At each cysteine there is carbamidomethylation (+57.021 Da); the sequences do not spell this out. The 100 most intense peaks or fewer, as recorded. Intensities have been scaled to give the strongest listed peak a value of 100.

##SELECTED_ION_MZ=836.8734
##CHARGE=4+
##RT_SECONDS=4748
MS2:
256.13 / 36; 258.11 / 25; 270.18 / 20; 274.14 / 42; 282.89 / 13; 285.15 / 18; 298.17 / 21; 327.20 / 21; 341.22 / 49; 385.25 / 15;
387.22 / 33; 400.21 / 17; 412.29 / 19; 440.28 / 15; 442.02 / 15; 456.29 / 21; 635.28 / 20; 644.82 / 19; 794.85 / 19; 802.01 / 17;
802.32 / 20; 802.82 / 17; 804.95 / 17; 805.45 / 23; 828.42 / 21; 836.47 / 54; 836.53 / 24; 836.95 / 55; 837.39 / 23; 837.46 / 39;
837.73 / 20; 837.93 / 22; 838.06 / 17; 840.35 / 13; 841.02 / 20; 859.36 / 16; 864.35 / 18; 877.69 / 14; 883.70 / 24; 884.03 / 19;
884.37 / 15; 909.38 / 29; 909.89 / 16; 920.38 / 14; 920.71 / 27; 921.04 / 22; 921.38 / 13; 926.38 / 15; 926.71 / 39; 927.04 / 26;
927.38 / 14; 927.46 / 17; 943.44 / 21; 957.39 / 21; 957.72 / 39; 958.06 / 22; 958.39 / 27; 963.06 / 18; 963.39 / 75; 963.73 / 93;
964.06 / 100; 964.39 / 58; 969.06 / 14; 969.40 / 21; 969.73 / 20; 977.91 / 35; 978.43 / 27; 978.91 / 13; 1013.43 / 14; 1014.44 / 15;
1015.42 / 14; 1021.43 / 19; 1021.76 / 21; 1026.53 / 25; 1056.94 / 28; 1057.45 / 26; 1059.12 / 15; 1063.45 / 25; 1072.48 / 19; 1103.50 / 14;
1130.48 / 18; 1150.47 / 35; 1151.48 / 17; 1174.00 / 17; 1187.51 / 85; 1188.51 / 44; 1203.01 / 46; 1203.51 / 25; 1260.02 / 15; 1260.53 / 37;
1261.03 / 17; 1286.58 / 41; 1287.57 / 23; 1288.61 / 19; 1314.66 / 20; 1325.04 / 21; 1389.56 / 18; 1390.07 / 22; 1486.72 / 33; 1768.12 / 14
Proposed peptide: AVLGVQEEDGSFSAHTLSNDHSAQNDEEMAR
Assignment confidence: confident
Alternative assignments: -
Elemental formula: C136H210N42O55S
Theoretical neutral mass: 3343.4647 Da
Error: -0.1 ppm
Intensity explained: 27%
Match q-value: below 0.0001
Precursor neutral mass: 3343.464 Da
Matched peaks: 635.28 (y(5)) | 864.35 (y(7)) | 1063.45 (y(9)) | 1150.47 (y(10)) | 802.32 (y(14)²⁺) | 909.38 (y(16)²⁺) | 977.91 (y(17)²⁺) | 1013.43 (y(18)²⁺) | 1056.94 (y(19)²⁺) | 1130.48 (y(20)²⁺) | 1174.00 (y(21)²⁺) | 802.01 (y(22)³⁺) | 1260.02 (y(23)²⁺) | 840.35 (y(23)³⁺) | 926.38 (y(25)³⁺) | 969.06 (y(26)³⁺) | 341.22 (b(4)) | 440.28 (b(5)) | 412.29 (a(5)) | 270.18 (internal-VLG) | 285.15 (internal-GVQ) | 802.82 (y(14)²⁺ M+1) | 909.89 (y(16)²⁺ M+1) | 926.71 (y(25)³⁺ M+1) | 927.04 (y(25)³⁺ M+2) | 927.38 (y(25)³⁺ M+3) | 969.40 (y(26)³⁺ M+1) | 969.73 (y(26)³⁺ M+2) | 1057.45 (y(19)²⁺ M+1) | 1151.48 (y(10) M+1) | 1260.53 (y(23)²⁺ M+1) | 1261.03 (y(23)²⁺ M+2)
Apparently also in the isolation window: SSVLVDEDAADDAPLR (2+), giving 274.14 (b(3)) | 385.25 (y(3)) | 387.22 (b(4)) | 456.29 (y(4)) | 828.42 (y(8)) | 943.44 (y(9)) | 1072.48 (y(10)) | 1187.51 (y(11)) | 1286.58 (y(12))

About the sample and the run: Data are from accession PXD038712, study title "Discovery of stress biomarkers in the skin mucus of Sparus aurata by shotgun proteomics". The sample under study is from Sparus aurata. Protease used: trypsin. Acquisition instrument: Q Exactive.